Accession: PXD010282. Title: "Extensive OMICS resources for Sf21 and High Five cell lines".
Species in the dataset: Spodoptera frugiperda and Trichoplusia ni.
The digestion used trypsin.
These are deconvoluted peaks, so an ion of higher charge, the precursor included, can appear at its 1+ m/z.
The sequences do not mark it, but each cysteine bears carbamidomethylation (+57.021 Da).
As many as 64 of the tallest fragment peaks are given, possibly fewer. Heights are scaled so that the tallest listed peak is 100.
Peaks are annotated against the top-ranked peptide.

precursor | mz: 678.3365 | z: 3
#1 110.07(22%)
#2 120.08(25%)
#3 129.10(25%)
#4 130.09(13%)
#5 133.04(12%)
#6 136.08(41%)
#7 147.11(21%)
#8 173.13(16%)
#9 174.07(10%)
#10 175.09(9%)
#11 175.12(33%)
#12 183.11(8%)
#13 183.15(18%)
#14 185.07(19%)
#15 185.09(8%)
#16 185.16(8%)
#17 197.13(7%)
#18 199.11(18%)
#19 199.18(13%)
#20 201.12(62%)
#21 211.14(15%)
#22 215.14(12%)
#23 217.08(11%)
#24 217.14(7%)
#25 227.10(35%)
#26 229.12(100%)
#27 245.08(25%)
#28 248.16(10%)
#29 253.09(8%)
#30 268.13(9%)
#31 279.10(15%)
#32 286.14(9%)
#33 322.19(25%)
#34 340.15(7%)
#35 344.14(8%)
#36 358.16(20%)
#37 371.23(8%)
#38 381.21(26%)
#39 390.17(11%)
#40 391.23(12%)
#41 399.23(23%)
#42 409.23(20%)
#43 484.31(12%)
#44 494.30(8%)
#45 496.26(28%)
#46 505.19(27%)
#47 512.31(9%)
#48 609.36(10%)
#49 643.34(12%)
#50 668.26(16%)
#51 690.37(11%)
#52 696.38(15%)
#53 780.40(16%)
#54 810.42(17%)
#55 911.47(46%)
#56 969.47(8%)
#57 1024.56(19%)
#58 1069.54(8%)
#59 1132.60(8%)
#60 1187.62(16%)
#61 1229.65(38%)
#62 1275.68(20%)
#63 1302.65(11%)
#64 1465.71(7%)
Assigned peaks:
175.12 y1 +R
409.23 y3 +PH
496.26 y4 +S
696.38 y6 +SI
810.42 y7 +N
911.47 y8 +T
1024.56 y9 +I
1187.62 y10 +Y
1302.65 y11 +D
1465.71 y12 +Y
229.12 b2 +VE
201.12 a2
390.17 internal PEY
505.19 internal PEYD
668.26 internal PEYDY
110.07 immonium H
136.08 immonium Y
Best match: VEIPEYDYITNSISPHR [very strong]
Formula: C91H137N23O30 | Cleavages seen: 11 of 16 | Observed mass: 2031.988 Da